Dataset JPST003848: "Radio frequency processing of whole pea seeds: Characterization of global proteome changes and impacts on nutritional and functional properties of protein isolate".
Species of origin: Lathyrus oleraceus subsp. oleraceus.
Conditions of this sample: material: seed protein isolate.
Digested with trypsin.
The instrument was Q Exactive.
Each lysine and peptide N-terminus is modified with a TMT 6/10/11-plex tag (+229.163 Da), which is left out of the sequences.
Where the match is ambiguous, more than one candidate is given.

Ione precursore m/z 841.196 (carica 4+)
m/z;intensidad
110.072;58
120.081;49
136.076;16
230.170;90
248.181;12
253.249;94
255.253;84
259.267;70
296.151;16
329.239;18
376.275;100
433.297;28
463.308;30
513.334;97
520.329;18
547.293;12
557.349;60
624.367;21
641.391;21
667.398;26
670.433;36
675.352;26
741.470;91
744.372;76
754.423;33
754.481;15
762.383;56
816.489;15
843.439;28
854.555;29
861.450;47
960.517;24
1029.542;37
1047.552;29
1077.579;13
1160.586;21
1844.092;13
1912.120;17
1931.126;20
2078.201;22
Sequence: SETQSVVSMLTFMHWLETGTLLQHK [very likely]
Modifications: only the fixed ones; Elemental formula: C145[13C]8H243N35[15N]2O43S2; Bonds covered: 10 of 24; Source protein: Translin (KIW84_031622, A0A9D4XS91); Organism: Pisum sativum
Identified fragments:
  376.275 y1
  513.334 y2
  641.391 y3
  754.481 y4
  547.293 b3
  675.352 b4
  762.383 b5
  861.450 b6
  960.517 b7
  1047.552 b8
  624.367 y3-NH3
  744.372 b5-H2O
  843.439 b6-H2O
  1029.542 b8-H2O
  1160.586 b9-H2O
  110.072 imm(H)
  120.081 imm(F)
  230.170 tag ion
Probably co-isolated: VLDLAIPVNRPGQLQSFLLSGNQNQQNYLSGFSK, charge 5, m/z 841.67; its peaks: y2 463.308, b3 557.349, y4 667.398, b4 670.433, b5 741.470, b6 854.555, b15 1844.092, b16 1931.126, b17 2078.201